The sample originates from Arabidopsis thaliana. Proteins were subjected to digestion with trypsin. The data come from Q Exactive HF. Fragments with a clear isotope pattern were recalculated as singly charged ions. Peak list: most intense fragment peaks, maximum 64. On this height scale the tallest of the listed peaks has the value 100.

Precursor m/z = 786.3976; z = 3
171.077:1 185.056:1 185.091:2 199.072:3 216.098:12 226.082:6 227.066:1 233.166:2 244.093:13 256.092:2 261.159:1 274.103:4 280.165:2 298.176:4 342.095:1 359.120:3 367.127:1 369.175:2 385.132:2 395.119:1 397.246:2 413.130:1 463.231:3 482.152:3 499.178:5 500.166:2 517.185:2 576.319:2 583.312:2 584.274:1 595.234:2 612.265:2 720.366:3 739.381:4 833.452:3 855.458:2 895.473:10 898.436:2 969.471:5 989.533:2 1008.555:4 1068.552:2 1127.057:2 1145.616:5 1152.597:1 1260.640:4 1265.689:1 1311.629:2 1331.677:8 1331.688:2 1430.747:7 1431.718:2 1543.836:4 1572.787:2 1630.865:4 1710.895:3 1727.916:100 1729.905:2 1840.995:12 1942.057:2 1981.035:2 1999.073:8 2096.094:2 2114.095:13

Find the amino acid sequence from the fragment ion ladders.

The precursor at m/z 786.3976 with charge 3+ has a neutral mass of 2356.171 Da.

Take water plus a proton (19.018) as the start and read the y series from the C-terminus:
y? 463.231: +444.213 = a gap, left open
y? 576.319: +113.088 = L/I
y? 739.381: +163.062 = Y
y? 895.473: +156.092 = tentatively R, or G + V, order unknown
y? 1008.555: +113.082 = L/I
y? 1145.616: +137.061 = H
y? 1260.640: +115.024 = D
y? 1331.677: +71.037 = A
y? 1430.747: +99.070 = V
y? 1543.836: +113.089 = L/I
y? 1630.865: +87.029 = S
y? 1727.916: +97.051 = P
y? 1840.995: +113.079 = L/I
y? 1942.057: +101.062 = T
y? 1999.073: +57.016 = G
y? 2114.095: +115.022 = D
Last y ion to MH+: 243.08 = tentatively D + Q, or E + N, or G + W, order unknown

With a proton (1.007) as the starting point, the b ladder from the N-terminus reads:
b2 244.093: +243.086 = tentatively D + Q, or E + N, or G + W, order unknown
b3 359.120: +115.027 = D
b5 517.185: +158.065 = tentatively A + S, or G + T, order unknown

Combined: <243.086>DGTLPSLVADHL<156.092>YL<444.213>. These steps give only the mass of each gap. Read L as L or I.

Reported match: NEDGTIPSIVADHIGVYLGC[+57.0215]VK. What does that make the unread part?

243.086: NE, 243.086 by calculation
156.092: GV, 156.090 by calculation
444.213: GC[+57.0215]VK, 444.215 by calculation
Peptide mass: 2356.173 Da (calculated).

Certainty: 0.99
Annotated peaks: 1727.916: y16; 2114.095: y20; 244.093: b2; 216.098: a2; 1840.995: y17; 895.473: y8; 1331.677: y12; 1999.073: y19; 1430.747: y13; 226.082: b2-H2O; 1145.616: y10; 499.178: b5-H2O; 739.381: y6; 1260.640: y11; 1630.865: y15; 1008.555: y9; 274.103: internal DGT; 1543.836: y14; 298.176: internal IPS; 359.120: b3; 463.231: y4; 1710.895: y16-NH3; 583.312: internal PSIVAD; 1942.057: y18; 256.092: internal DGT-H2O; 855.458: y16-H2O++; 612.265: b6-H2O; 397.246: internal PSIV; 576.319: y5; 280.165: internal IPS-H2O; 517.185: b5; 500.166: b5-NH3; 185.091: internal PS; 2096.094: y20-H2O; 342.095: b3-NH3; 227.066: b2-NH3